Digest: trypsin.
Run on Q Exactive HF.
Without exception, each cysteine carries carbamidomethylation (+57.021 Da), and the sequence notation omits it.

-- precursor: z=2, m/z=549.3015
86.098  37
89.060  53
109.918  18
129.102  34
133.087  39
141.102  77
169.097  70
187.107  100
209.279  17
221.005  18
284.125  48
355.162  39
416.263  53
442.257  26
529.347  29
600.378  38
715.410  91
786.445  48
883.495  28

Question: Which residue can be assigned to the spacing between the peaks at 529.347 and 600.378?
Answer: gap=71.031; residue=alanine (A); residue mass=71.037

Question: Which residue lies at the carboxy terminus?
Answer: Residue: arginine (R).

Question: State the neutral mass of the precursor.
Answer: Mass (neutral) 1096.588 Da, computed as (m/z − 1.00728) × 2.

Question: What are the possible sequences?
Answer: DVPADAIAIGR
Confidence: near certain, 99%

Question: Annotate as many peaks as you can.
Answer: [(416.263, "y4"), (529.347, "y5"), (600.378, "y6"), (715.410, "y7"), (786.445, "y8"), (883.495, "y9"), (442.257, "y9++"), (187.107, "a2"), (141.102, "PA-CO internal"), (169.097, "PA internal"), (284.125, "PAD internal"), (355.162, "PADA internal"), (86.098, "immonium L/I")]